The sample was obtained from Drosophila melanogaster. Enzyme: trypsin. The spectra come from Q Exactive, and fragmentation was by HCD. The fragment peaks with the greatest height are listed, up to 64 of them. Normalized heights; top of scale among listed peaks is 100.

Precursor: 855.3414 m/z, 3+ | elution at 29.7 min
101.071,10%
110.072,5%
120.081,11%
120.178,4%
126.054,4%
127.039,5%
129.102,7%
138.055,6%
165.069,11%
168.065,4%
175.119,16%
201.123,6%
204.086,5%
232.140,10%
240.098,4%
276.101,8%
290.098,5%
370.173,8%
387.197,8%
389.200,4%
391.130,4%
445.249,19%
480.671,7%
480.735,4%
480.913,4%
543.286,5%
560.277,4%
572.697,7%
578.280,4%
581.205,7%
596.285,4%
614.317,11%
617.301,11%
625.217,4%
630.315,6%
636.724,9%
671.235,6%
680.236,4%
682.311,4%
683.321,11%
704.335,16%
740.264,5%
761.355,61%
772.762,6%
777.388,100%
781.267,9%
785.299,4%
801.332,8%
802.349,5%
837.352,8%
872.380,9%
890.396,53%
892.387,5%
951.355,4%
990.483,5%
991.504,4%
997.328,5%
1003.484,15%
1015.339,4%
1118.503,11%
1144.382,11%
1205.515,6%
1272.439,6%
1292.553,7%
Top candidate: M(ox)QDQEHDDEQSSDIEGSGDNVGR 0.99
Modifications: oxidation on M1
Elemental formula: C97H150N32O48S
Calculated monoisotopic mass: 2563.0001 Da
Share of listed intensity explained: 53%
Backbone bonds with an ion: 17 of 22
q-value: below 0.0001
Protein: Protein sex-lethal (ssx, O76876)
Location: 7-29
Observed mass: 2563.002 Da
Peak labels: 101.071 -> imm(Q), 110.072 -> imm(H), 175.119 -> y1, 232.140 -> y2, 276.101 -> b2, 290.098 -> int SSD, 391.130 -> b3, 445.249 -> y4, 560.277 -> y5, 572.697 -> b9^2, 617.301 -> y6, 636.724 -> b10^2, 671.235 -> b11-18^2, 680.236 -> b11^2, 704.335 -> y7, 761.355 -> y8, 772.762 -> b13-17^2, 781.267 -> b13^2, 785.299 -> b6, 872.380 -> y9-18, 890.396 -> y9, 997.328 -> b8-18, 1003.484 -> y10, 1015.339 -> b8, 1118.503 -> y11, 1144.382 -> b9, 1205.515 -> y12, 1272.439 -> b10, 1292.553 -> y13